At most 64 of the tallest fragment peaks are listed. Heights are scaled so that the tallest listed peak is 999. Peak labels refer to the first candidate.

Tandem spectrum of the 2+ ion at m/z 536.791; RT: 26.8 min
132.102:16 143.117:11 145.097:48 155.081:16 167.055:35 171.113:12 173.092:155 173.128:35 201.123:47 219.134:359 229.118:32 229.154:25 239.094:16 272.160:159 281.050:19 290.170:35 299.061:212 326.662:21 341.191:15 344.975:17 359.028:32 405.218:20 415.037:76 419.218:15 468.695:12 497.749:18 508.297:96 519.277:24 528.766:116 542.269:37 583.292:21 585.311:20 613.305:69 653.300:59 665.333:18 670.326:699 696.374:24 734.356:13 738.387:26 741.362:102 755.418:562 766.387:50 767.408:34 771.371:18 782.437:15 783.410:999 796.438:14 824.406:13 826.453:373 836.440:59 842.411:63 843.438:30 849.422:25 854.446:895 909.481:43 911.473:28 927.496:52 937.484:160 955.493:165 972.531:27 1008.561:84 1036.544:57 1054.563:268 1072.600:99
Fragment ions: GI-CO internal at 143.117, AT-CO internal at 145.097, AT-H2O internal at 155.081, GI internal at 171.113, AT internal at 173.092, y2-H2O at 201.123, y2 at 219.134, y3-H2O at 272.160, y3 at 290.170, b7-H2O^2 at 326.662, b3 at 341.191, b9-NH3^2 at 419.218, b5 at 542.269, PRSNAG internal at 583.292, a6 at 585.311, b6 at 613.305, b7-NH3 at 653.300, b7 at 670.326, a8 at 755.418, b8-NH3 at 766.387, b8 at 783.410, a9 at 826.453, b9-H2O at 836.440, b9 at 854.446, a10 at 927.496, b10-H2O at 937.484, b10 at 955.493
Best candidate: SPRSNAGIATV [0.99]
Modifications: none | Calculated mass: 1071.5673 Da | Matched intensity: 74% | Bond coverage: 7 of 10 | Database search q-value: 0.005 | Species: Homo sapiens | Neutral mass: 1071.567 Da | Order taken from the database: S1-R3, S4-N5

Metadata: Organism(s): Homo sapiens. Digestion: none; peptides measured without protease treatment. Measurements were performed with Q Exactive as the instrument.